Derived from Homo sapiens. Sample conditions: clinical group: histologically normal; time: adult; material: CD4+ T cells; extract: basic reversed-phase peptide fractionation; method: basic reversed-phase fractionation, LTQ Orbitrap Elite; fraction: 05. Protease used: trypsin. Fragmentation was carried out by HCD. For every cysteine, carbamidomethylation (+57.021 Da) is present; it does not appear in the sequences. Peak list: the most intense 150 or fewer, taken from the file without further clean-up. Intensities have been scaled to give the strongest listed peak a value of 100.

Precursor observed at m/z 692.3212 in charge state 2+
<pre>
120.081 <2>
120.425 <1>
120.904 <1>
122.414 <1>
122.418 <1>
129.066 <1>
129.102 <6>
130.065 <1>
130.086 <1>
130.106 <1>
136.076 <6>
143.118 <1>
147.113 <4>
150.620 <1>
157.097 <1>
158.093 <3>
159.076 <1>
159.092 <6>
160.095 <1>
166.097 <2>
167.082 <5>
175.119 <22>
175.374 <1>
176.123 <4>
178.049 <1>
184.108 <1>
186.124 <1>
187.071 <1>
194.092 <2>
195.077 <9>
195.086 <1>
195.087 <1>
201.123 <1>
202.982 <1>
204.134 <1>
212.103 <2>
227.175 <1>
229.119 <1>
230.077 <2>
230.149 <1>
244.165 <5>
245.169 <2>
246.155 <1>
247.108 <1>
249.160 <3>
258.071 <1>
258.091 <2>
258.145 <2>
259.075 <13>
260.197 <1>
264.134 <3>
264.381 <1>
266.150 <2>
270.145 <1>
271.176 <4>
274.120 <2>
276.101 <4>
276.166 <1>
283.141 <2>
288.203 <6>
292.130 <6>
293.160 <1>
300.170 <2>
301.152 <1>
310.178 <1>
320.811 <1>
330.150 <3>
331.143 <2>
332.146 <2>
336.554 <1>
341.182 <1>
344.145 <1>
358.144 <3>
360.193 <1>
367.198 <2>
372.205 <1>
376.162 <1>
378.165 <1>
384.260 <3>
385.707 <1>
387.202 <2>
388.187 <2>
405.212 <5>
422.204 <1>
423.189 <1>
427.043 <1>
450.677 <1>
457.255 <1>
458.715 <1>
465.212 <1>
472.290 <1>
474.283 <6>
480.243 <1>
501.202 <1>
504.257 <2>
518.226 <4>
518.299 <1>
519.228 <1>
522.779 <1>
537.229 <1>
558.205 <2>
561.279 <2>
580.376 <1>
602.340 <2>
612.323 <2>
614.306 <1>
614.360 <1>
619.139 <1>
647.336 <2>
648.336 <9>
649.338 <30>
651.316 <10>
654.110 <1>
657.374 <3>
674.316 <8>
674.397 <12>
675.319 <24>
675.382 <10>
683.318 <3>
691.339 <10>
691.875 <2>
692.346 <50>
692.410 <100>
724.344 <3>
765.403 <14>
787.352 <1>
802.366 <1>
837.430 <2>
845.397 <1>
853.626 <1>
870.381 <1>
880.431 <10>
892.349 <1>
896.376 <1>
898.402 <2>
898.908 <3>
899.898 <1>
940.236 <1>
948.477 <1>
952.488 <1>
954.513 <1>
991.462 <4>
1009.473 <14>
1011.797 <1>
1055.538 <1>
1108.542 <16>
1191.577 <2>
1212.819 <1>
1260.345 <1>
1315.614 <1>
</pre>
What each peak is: imm(Y) = 136.076 | y1-NH3 = 158.093 | imm(W) = 159.092 | imm(W) iso1 = 160.095 | y1 = 175.119 | y1 iso1 = 176.123 | b2-CH4SO = 212.103 | b2-H2O = 258.091 | b2-NH3 = 259.075 | y2-NH3 = 271.176 | b2 = 276.101 | y2 = 288.203 | internal VED = 344.145 | b3-NH3 = 358.144 | y3-NH3 = 457.255 | y3 = 474.283 | y4 = 602.340 | parent-H2O(2+) = 683.318 | y5 = 765.403 | y6 = 880.431 | b7-H2O = 892.349 | y7-H2O = 991.462 | y7 = 1009.473 | y8 = 1108.542 | y9-CH4SO = 1191.577
Interpretation: QM[Oxidation]VEDYQWLR (0.99)
Bond coverage: 8 of 9
Organism: Homo sapiens
Precursor neutral mass: 1382.628 Da